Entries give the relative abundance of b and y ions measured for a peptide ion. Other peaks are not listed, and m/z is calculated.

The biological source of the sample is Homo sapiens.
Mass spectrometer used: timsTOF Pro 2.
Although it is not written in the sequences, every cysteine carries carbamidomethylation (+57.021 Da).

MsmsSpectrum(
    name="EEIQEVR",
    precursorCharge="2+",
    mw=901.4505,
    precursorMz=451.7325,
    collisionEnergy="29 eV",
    mz_array=[773.42, 644.37, 531.29, 403.23, 274.19],
    intensity_array=[51, 91, 100, 50, 38],
    label=["y6", "y5", "y4", "y3", "y2"]
)

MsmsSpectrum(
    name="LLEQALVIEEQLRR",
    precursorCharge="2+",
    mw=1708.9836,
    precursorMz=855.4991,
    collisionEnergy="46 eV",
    mz_array=[1535.88, 1226.72, 1155.68, 1138.64, 1042.60, 943.53, 880.55, 830.45, 767.47, 701.41, 668.40, 572.36, 555.31, 484.28],
    intensity_array=[56, 52, 73, 100, 75, 59, 91, 15, 40, 57, 88, 69, 93, 40],
    label=["b13", "y10", "y9", "b10", "y8", "y7", "b8", "y6", "b7", "y5", "b6", "y4", "b5", "b4"]
)

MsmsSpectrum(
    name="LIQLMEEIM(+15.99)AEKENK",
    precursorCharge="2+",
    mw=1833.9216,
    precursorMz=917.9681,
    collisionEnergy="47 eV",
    mz_array=[1608.76, 1480.70, 1367.62, 1236.58, 1188.60, 1117.56, 1107.54, 978.49, 970.53, 865.41, 857.44, 728.40, 718.37, 647.34, 599.36, 518.29, 468.32, 355.23, 261.16, 227.18],
    intensity_array=[18, 41, 26, 27, 43, 87, 64, 45, 42, 96, 54, 62, 77, 70, 73, 49, 49, 75, 100, 23],
    label=["y13", "y12", "y11", "y10", "b10", "b9", "y9", "y8", "b8", "y7", "b7", "b6", "y6", "y5", "b5", "y4", "b4", "b3", "y2", "b2"]
)

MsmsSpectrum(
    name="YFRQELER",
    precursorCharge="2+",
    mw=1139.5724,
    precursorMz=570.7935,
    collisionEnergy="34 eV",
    mz_array=[966.47, 837.43, 674.35, 595.30, 546.29, 467.24, 417.25],
    intensity_array=[53, 100, 55, 78, 59, 38, 74],
    label=["b7", "b6", "y5", "b4", "y4", "b3", "y3"]
)

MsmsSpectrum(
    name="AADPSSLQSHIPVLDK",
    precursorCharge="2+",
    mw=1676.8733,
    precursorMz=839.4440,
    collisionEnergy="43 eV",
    mz_array=[1416.75, 1303.66, 1149.66, 1107.54, 1036.58, 821.49, 770.37, 571.34, 375.22],
    intensity_array=[19, 76, 48, 100, 20, 60, 68, 52, 82],
    label=["b14", "b13", "y10", "b11", "y9", "y7", "b8", "y5", "y3"]
)

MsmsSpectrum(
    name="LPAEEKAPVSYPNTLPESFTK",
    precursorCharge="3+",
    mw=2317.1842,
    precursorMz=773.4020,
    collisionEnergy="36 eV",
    mz_array=[1579.80, 1383.68, 1185.61, 1133.58, 1103.06, 1086.55, 1054.53, 1036.53, 1022.55, 962.49, 954.49, 935.52, 922.49, 889.97, 854.45, 821.44, 805.92, 790.40, 749.38, 739.40, 708.36, 648.83, 641.84, 611.30, 593.31, 567.30, 540.27, 518.77, 511.78, 482.26, 468.26],
    intensity_array=[13, 8, 46, 97, 8, 23, 39, 5, 54, 31, 55, 53, 23, 51, 24, 42, 40, 26, 50, 37, 87, 28, 37, 36, 81, 97, 5, 100, 40, 35, 40],
    label=["y14", "y12", "b11", "y10", "y20^2+", "b20^2+", "y19^2+", "y9", "b10", "b18^2+", "y17^2+", "b9", "y8", "y16^2+", "b16^2+", "y7", "b15^2+", "y14^2+", "b14^2+", "b7", "y6", "y11^2+", "b12^2+", "y5", "b11^2+", "y10^2+", "b5", "y9^2+", "b10^2+", "y4", "b9^2+"]
)

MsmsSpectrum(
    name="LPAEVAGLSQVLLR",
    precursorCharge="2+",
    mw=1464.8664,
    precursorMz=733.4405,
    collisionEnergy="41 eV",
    mz_array=[1255.74, 1184.70, 1178.68, 1055.66, 956.59, 885.55, 828.53, 751.43, 715.45, 638.35, 628.41, 581.33, 510.29, 411.22, 401.29],
    intensity_array=[25, 24, 39, 10, 49, 74, 59, 62, 49, 23, 100, 41, 55, 57, 79],
    label=["y12", "y11", "b12", "y10", "y9", "y8", "y7", "b8", "y6", "b7", "y5", "b6", "b5", "b4", "y3"]
)

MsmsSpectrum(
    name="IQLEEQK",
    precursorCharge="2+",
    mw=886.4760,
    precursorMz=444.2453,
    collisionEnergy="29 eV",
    mz_array=[774.40, 646.34, 533.26, 484.28, 404.21, 242.15],
    intensity_array=[24, 100, 28, 49, 39, 26],
    label=["y6", "y5", "y4", "b4", "y3", "b2"]
)